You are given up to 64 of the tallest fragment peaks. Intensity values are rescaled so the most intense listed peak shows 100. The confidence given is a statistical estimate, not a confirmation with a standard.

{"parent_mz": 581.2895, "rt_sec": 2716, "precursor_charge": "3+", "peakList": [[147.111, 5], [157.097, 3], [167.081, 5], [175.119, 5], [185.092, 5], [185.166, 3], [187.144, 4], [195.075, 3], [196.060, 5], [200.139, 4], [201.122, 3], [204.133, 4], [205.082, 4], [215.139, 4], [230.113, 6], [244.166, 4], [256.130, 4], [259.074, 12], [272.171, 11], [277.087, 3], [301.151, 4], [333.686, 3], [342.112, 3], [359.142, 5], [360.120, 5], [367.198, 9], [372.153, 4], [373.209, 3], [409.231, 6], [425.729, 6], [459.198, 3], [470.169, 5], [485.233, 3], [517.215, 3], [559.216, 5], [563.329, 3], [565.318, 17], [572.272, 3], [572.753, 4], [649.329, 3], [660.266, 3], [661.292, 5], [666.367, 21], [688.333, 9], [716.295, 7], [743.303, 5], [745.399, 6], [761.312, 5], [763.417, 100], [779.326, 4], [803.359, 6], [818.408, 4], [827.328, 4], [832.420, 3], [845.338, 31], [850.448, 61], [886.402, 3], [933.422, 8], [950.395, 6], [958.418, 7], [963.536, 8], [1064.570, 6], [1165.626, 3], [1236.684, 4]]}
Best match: EM[+15.9949]TQATTISPTGVHPR, 99%
Precursor error: +0.1 ppm | Bond coverage: 12 of 15 | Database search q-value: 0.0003 | From protein: MICOS complex subunit MIC13 (g.11060, A0A1B6GB62) | Position in protein: 45-60 | Measured neutral mass: 1740.847 Da | Cleavage: one end was not made by the enzyme
Fragment assignments:
175.119  y_1
272.171  y_2
409.231  y_3
565.318  y_5
666.367  y_6
333.686  y_6(2+)
763.417  y_7
850.448  y_8
425.729  y_8(2+)
963.536  y_9
1064.570  y_10
1165.626  y_11
1236.684  y_12
277.087  b_2
779.326  b_7
649.329  y_6-17
745.399  y_7-18
373.209  y_7-18(2+)
259.074  b_2-18
360.120  b_3-18
559.216  b_5-18
660.266  b_6-18
761.312  b_7-18
157.097  int GV
167.081  int SP-18
185.092  int SP
187.144  int TI-28
201.122  int IS
215.139  int TI
230.113  int TQ
256.130  int PTG
301.151  int TQA

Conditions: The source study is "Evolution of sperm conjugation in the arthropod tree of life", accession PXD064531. Spermatostyles microdissected from seminal vesicles, sperm removed, solubilised in Laemmli buffer, separated by SDS-PAGE into 4 slices, in-gel trypsin digestion; nanoLC C18 90 min gradient on Orbitrap Fusion Lumos, data-dependent top-20 CID MS/MS. Conditions of this sample: organism: Cuerna striata; material: spermatostyles (pooled from several males); extract: SDS-PAGE gel slice, in-gel tryptic digest; fraction: gel slice 3. Enzymatic digestion was performed using trypsin. Which instrument? Orbitrap Fusion Lumos.